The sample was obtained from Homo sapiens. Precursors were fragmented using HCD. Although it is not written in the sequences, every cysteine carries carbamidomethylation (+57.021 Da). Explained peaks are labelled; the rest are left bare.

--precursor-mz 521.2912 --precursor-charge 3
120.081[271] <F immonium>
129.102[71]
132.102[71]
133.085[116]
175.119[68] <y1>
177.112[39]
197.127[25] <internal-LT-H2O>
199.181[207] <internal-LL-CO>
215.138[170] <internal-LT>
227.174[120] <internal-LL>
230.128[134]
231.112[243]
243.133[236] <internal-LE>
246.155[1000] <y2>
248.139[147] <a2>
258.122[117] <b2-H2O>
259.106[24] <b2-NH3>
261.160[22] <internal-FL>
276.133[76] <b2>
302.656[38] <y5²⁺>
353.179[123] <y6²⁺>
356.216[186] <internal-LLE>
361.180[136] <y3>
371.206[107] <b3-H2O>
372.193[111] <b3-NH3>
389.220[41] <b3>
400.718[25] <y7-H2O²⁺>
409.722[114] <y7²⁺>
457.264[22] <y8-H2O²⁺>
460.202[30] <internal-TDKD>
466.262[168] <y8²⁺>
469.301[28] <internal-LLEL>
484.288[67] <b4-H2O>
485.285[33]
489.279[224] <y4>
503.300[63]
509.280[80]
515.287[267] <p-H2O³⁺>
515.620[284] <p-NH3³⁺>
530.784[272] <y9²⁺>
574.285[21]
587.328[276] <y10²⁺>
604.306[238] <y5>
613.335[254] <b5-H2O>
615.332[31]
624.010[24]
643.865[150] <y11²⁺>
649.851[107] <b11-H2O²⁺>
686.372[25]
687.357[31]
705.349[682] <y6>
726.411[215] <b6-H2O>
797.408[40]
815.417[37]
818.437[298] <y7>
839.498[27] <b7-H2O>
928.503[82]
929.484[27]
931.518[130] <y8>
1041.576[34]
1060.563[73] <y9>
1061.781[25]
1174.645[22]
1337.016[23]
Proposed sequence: QFLLELLTDKDAR
Est. probability: 99%
Modified residues: none; Monoisotopic mass: 1560.8512 Da; Precursor error: +0.4 ppm; Bond coverage: 11 of 12; Source protein: GA-binding protein alpha chain (GABPA, Q06546); Residues: 324-336; Organism: Homo sapiens; Precursor neutral mass: 1560.852 Da